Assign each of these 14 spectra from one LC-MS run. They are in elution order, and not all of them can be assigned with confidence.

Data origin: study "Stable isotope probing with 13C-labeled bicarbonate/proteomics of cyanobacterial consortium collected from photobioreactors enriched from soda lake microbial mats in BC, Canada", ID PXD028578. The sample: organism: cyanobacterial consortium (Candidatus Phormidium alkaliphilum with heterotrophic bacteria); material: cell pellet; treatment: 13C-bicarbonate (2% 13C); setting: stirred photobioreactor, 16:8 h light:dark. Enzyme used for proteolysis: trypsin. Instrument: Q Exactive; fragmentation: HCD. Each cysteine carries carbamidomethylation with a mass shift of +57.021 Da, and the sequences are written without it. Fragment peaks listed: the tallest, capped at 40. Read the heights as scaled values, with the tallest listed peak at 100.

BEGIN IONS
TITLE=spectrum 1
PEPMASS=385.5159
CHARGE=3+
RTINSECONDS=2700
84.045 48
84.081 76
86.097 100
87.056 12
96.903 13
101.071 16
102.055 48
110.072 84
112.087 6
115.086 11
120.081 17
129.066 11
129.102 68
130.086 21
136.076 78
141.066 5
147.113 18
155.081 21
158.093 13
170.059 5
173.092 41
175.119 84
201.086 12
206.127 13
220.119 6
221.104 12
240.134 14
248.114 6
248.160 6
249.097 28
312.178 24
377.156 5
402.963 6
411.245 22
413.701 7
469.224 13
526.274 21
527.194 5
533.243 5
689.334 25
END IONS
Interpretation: AEQHYDVHR (confidence 99%)
PTMs: none
Cleavages seen: 7 of 8
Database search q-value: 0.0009
Termini: one end was not made by the enzyme
Order not shown by the fragments: A1-E2
Assignments: 175.119 (y1) | 110.072 (Imm-H) | 136.076 (Imm-Y) | 102.055 (Imm-E) | 84.045 (Imm-E-H2O) | 173.092 (a2) | 689.334 (y5) | 312.178 (y2) | 411.245 (y3) | 526.274 (y4) | 101.071 (Imm-Q) | 158.093 (y1-NH3) | 206.127 (y3++) | 201.086 (b2) | 413.701 (y6++) | 112.087 (Imm-R-NH3) | 533.243 (y8-H2O++)

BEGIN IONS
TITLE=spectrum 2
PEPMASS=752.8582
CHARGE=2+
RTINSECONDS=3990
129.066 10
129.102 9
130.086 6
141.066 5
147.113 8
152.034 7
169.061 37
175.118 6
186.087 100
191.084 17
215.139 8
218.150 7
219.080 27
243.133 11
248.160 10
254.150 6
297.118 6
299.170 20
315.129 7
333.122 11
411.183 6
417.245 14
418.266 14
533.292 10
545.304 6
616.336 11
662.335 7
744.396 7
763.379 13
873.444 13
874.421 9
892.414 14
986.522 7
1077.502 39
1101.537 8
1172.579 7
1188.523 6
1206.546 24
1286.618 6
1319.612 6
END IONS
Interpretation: no reliable match

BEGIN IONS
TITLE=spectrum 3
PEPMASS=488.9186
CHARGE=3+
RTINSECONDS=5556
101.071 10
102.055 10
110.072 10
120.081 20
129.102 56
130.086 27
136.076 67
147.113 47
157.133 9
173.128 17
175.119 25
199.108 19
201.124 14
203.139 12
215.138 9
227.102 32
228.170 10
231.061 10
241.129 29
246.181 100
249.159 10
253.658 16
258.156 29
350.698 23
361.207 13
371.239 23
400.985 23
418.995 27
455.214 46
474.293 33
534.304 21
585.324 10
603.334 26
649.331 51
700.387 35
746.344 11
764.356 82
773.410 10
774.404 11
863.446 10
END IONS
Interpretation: TRLYDDPELDVK isolated at M+1 (confidence 99%)
PTMs: none
Cleavages seen: 10 of 11
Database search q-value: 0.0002
Order not shown by the fragments: T1-R2
Assignments: 246.181 (y2) | 764.356 (b6) | 136.076 (Imm-Y) | 129.102 (y1-H2O) | 649.331 (b5) | 147.113 (y1) | 455.214 (int. DPEL) | 700.387 (y6) | 474.293 (y4) | 227.102 (int. PE) | 241.129 (b2-NH3) | 258.156 (b2) | 130.086 (y1-NH3) | 603.334 (y5) | 371.239 (b3) | 350.698 (y6++) | 534.304 (b4) | 199.108 (int. PE-CO) | 361.207 (y3) | 746.344 (b6-H2O) | 585.324 (y5-H2O) | 231.061 (int. DD) | 102.055 (Imm-E) | 228.170 (y2-H2O)

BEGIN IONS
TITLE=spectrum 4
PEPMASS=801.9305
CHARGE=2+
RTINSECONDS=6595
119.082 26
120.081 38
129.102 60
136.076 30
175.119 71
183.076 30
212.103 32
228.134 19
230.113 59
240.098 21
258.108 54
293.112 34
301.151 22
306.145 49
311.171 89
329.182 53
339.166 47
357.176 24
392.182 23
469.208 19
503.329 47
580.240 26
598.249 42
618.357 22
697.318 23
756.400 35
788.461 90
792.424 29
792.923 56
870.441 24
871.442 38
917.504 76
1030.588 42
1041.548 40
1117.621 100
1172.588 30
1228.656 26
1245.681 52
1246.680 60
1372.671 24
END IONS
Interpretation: EAGVQSLEGLDSLKR isolated at M+1 (confidence 99%)
PTMs: none
Cleavages seen: 9 of 14
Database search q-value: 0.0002
Order not shown by the fragments: E1-G3, G9-L10, S12-K14
Assignments: 1117.621 (y10) | 788.461 (y7) | 917.504 (y8) | 175.119 (y1) | 1246.680 (y11 isotope) | 230.113 (a3) | 792.923 (precursor-H2O++ isotope) | 258.108 (b3) | 329.182 (a4) | 1245.681 (y11) | 503.329 (y4) | 339.166 (b4-H2O) | 1030.588 (y9) | 183.076 (b2-H2O) | 792.424 (precursor-H2O++) | 1228.656 (y11-NH3) | 357.176 (b4) | 618.357 (y5) | 240.098 (b3-H2O) | 228.134 (int. VQ)

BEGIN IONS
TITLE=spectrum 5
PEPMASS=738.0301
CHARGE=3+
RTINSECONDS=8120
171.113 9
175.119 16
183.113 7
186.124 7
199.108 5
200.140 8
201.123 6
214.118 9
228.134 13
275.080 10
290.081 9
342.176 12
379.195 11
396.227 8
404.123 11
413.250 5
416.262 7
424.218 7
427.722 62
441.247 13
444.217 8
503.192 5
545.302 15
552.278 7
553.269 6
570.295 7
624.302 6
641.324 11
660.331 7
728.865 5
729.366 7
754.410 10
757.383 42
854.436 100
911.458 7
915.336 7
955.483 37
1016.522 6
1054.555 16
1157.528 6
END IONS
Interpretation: AGVNVEAINCEVTPPDEIQR isolated at M+1 (confidence 99%)
PTMs: only the fixed ones
Cleavages seen: 13 of 19
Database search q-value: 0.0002
Order not shown by the fragments: A1-V3, E6-A7, N9-E11, I18-Q19
Assignments: 854.436 (y7) | 427.722 (y7++) | 757.383 (y6) | 955.483 (y8) | 175.119 (y1) | 1054.555 (y9) | 545.302 (y4) | 441.247 (b5) | 228.134 (b3) | 342.176 (b4) | 404.123 (int. NCE) | 641.324 (b7) | 379.195 (y6++) | 275.080 (int. NC) | 754.410 (b8) | 214.118 (int. VN) | 290.081 (int. CE) | 171.113 (int. TP-CO) | 200.140 (a3) | 183.113 (int. VT-H2O) | 186.124 (int. VN-CO) | 424.218 (b5-NH3) | 416.262 (y3) | 660.331 (y5) | 552.278 (b6-H2O) | 624.302 (b7-NH3) | 1157.528 (b11) | 201.123 (int. VT) | 503.192 (int. NCEV) | 199.108 (int. TP) | 413.250 (a5)

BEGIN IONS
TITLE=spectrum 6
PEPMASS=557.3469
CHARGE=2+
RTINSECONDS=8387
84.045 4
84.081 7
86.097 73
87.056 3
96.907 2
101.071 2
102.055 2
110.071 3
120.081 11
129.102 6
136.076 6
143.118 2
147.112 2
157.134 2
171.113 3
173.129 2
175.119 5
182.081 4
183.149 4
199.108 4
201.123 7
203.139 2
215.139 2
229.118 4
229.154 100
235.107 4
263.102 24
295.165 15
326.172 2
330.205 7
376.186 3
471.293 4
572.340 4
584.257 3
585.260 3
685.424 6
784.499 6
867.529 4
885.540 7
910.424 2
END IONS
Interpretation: KGTAITLVTPL (confidence 99%)
PTMs: none
Cleavages seen: 5 of 10
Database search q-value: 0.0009
Termini: one end was not made by the enzyme
Order not shown by the fragments: K1-I5, P10-L11
Assignments: 229.154 (y2) | 86.097 (Imm-L/I) | 330.205 (y3) | 885.540 (b9) | 84.081 (Imm-K-NH3) | 201.123 (int. VT) | 685.424 (b7) | 784.499 (b8) | 867.529 (b9-H2O) | 572.340 (b6) | 471.293 (b5) | 199.108 (int. TP) | 171.113 (int. TP-CO) | 173.129 (int. VT-CO) | 215.139 (int. IT)

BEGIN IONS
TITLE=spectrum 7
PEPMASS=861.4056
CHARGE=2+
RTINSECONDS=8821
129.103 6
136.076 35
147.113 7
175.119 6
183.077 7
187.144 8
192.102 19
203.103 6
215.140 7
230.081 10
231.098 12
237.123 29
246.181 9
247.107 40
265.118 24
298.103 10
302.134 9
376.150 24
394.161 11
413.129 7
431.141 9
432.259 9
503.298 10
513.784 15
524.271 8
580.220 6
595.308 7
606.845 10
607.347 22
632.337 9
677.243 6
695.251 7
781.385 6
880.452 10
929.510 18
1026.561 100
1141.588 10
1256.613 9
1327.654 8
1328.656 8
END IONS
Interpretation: YTEADDPPSIEAWVK isolated at M+1 (confidence 99%)
PTMs: none
Cleavages seen: 11 of 14
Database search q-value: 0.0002
Order not shown by the fragments: Y1-T2, P8-I10
Assignments: 1026.561 (y9) | 247.107 (b2-H2O) | 136.076 (Imm-Y) | 237.123 (a2) | 376.150 (b3-H2O) | 265.118 (b2) | 929.510 (y8) | 513.784 (y9++) | 231.098 (int. TE) | 394.161 (b3) | 503.298 (y4) | 1141.588 (y10) | 432.259 (y3) | 246.181 (y2) | 1256.613 (y11) | 632.337 (y5) | 302.134 (int. TEA) | 431.141 (int. EADD) | 1328.656 (y12 isotope) | 1327.654 (y12) | 524.271 (int. PPSIE) | 147.113 (y1) | 595.308 (int. PPSIEA) | 695.251 (b6) | 203.103 (int. TE-CO) | 580.220 (b5) | 129.103 (y1-H2O) | 677.243 (b6-H2O)

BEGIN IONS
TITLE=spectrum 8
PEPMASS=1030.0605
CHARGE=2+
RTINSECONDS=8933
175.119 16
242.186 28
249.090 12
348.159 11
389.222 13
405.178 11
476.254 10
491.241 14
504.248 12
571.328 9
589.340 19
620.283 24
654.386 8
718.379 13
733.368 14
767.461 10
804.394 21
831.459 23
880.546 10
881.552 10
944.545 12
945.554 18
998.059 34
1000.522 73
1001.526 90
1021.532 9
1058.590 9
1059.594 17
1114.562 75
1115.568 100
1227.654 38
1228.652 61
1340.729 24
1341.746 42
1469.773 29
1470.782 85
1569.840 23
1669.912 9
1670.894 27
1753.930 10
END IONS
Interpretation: IKM[Oxidation]TVELINPVAIEQGMR isolated at M+1 (confidence 99%)
PTMs: oxidation on M3
Cleavages seen: 12 of 17
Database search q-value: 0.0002
Order not shown by the fragments: I1-K2, T4-V5, P10-V11, Q15-M17
Assignments: 1115.568 (y10 isotope) | 1001.526 (y9 isotope) | 1470.782 (y13 isotope) | 1114.562 (y10) | 1000.522 (y9) | 1228.652 (y11 isotope) | 1227.654 (y11) | 1469.773 (y13) | 242.186 (b2) | 1340.729 (y12) | 620.283 (y5) | 831.459 (b7) | 804.394 (y7) | 589.340 (b5) | 945.554 (b8 isotope) | 1059.594 (b9 isotope) | 175.119 (y1) | 733.368 (y6) | 491.241 (y4) | 389.222 (b3) | 718.379 (b6) | 944.545 (b8) | 249.090 (int. M[Oxidation]T) | 348.159 (int. M[Oxidation]TV) | 767.461 (b7-CH4SO) | 881.552 (b8-CH4SO isotope) | 476.254 (int. KM[Oxidation]TV) | 880.546 (b8-CH4SO) | 1058.590 (b9) | 571.328 (b5-H2O) | 1669.912 (y15) | 654.386 (b6-CH4SO)

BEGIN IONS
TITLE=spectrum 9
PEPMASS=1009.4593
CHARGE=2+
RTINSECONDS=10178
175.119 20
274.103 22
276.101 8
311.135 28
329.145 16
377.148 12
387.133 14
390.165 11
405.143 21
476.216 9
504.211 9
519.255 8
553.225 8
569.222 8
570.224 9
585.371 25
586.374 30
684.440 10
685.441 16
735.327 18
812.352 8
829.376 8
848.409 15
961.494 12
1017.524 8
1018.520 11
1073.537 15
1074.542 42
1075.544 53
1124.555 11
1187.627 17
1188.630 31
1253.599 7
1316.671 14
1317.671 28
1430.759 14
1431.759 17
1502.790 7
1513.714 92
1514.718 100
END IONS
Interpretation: ESGMVPYEYLLSESQER isolated at M+1 (confidence 90%)
PTMs: none
Cleavages seen: 10 of 16
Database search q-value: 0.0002
Order not shown by the fragments: E1-G3, P6-Y7, S12-E13, S14-E16
Assignments: 1514.718 (y12 isotope) | 1513.714 (y12) | 274.103 (b3) | 405.143 (b4) | 175.119 (y1) | 735.327 (y6) | 848.409 (y7) | 387.133 (b4-H2O) | 377.148 (a4) | 961.494 (y8) | 1124.555 (y9) | 390.165 (int. PYE) | 504.211 (b5) | 476.216 (a5) | 519.255 (y4) | 276.101 (int. SGM) | 553.225 (int. PYEY) | 1253.599 (y10)

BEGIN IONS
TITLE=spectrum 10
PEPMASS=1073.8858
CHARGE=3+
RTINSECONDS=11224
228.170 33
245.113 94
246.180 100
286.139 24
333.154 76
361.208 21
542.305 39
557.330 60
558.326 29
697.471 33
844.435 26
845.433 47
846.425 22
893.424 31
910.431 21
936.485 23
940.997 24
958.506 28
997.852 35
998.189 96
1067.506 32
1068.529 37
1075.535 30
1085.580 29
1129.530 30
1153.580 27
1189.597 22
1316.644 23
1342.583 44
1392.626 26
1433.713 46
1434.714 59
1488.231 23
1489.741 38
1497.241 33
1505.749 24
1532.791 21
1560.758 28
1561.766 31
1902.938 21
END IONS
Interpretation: VKSESGE[Methyl]IAGIFEAVQASDTDLGSKEPVDVK (confidence 20%); alternatively VKSE[Methyl]SGEIAGIFEAVQASDTDLGSKEPVDVK (confidence 20%); alternatively other (confidence 60%)
Assignments (top candidate): 246.180 (y2) | 557.330 (y5) | 1489.741 (y14) | 228.170 (b2) | 1561.766 (y15 isotope) | 1085.580 (b11) | 1560.758 (y15) | 958.506 (y9) | 844.435 (b8) | 286.139 (b6-NH3++) | 1488.231 (y29-NH3++) | 361.208 (y3)

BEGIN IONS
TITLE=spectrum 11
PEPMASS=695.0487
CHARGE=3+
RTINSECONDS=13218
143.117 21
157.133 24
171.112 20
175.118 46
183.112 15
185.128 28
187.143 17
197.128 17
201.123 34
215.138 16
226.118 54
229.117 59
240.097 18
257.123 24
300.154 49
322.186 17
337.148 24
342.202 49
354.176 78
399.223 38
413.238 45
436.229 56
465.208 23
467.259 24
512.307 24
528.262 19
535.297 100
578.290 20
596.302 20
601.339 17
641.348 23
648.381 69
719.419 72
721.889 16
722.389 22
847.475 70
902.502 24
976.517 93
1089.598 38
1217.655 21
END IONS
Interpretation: unidentified

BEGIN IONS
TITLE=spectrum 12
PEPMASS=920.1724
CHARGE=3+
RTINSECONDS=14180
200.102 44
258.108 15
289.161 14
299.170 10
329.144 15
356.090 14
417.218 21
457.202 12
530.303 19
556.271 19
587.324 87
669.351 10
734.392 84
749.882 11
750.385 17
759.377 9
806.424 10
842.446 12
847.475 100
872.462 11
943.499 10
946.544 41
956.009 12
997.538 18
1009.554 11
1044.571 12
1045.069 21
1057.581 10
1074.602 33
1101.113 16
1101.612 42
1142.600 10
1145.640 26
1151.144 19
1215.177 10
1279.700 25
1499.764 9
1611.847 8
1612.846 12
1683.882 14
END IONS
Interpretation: AQEQVLATRPFADALAQVLFGLQNR isolated at M+2 (confidence 99%)
PTMs: none
Cleavages seen: 16 of 24
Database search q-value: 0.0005
Order not shown by the fragments: A1-Q2, A7-R9, P10-A14, N24-R25
Assignments: 847.475 (y7) | 587.324 (y5) | 734.392 (y6) | 200.102 (b2) | 1101.612 (y20++ isotope) | 946.544 (y8) | 1074.602 (y9) | 1145.640 (y10) | 1045.069 (y19++ isotope) | 417.218 (y3) | 530.303 (y4) | 556.271 (b5) | 997.538 (b9) | 750.385 (b14++ isotope) | 1101.113 (y20++) | 329.144 (b3) | 258.108 (int. QE) | 289.161 (y2) | 457.202 (b4) | 1044.571 (y19++) | 1612.846 (b15 isotope) | 749.882 (b14++) | 806.424 (b15++) | 1057.581 (y9-NH3) | 669.351 (b6) | 299.170 (int. AQV) | 1611.847 (b15)

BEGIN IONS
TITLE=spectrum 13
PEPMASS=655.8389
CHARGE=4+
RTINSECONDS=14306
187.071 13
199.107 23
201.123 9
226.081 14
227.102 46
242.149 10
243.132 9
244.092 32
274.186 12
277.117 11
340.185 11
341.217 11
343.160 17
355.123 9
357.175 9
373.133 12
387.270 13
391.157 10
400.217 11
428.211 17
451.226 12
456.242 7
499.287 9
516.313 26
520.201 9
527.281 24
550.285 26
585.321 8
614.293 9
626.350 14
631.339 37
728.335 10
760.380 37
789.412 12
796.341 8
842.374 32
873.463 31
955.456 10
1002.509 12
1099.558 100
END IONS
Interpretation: ADAGLVVYLFENEVPEIEDEIVR isolated at M+1 (confidence 95%)
PTMs: none
Cleavages seen: 13 of 22
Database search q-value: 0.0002
Order not shown by the fragments: A1-D2, A3-L5, L9-V14, V22-R23
Assignments: 1099.558 (y9) | 227.102 (int. PE) | 631.339 (y5) | 760.380 (y6) | 244.092 (int. EN) | 873.463 (y7) | 516.313 (y4) | 550.285 (y9++) | 527.281 (b6) | 199.107 (int. PE-CO) | 343.160 (int. NEV) | 428.211 (b5) | 226.081 (int. EN-H2O) | 626.350 (b7) | 187.071 (b2) | 387.270 (y3) | 1002.509 (y8) | 789.412 (b8) | 274.186 (y2) | 373.133 (int. ENE) | 341.217 (int. AGLV) | 400.217 (a5) | 277.117 (int. FE) | 340.185 (int. PEI) | 242.149 (int. AGL) | 391.157 (int. FEN) | 520.201 (int. FENE) | 357.175 (int. DAGL) | 499.287 (y4-NH3) | 355.123 (int. ENE-H2O) | 243.132 (int. EI)

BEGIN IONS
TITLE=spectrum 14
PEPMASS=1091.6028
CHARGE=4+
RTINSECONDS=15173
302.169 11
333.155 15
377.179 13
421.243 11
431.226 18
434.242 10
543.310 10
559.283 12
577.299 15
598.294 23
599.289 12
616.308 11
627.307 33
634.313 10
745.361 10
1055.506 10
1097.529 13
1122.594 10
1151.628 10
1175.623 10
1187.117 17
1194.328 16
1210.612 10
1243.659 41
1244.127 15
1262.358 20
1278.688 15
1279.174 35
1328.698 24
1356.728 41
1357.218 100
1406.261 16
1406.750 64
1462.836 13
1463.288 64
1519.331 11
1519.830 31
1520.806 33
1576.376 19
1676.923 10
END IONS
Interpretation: VTTFQGFGATSLLILVGVAIETAKQ[Deamidated]IQTYVISQRYEGMVK isolated at M+2 (confidence 35%); alternatively VTTFQGFGATSLLILVGVAIETAKQIQ[Deamidated]TYVISQRYEGMVK isolated at M+2 (confidence 35%); alternatively VTTFQGFGATSLLILVGVAIETAKQIQTYVISQ[Deamidated]RYEGMVK isolated at M+2 (confidence 20%)
Assignments (top candidate): 1357.218 (y24++) | 1463.288 (y26++) | 1406.750 (y25++) | 1243.659 (y21++) | 1279.174 (y22++) | 1519.830 (y27++) | 1328.698 (y23++) | 1262.358 (y35+++) | 1576.376 (b30++) | 431.226 (b4-H2O) | 1187.117 (y20++) | 1194.328 (y33+++) | 333.155 (int. FQG) | 577.299 (b5) | 377.179 (int. TFQ) | 1097.529 (b11) | 559.283 (b5-H2O) | 302.169 (b3) | 616.308 (b6-H2O) | 1122.594 (y19++) | 1151.628 (y31+++) | 434.242 (y4) | 1210.612 (b12) | 634.313 (b6)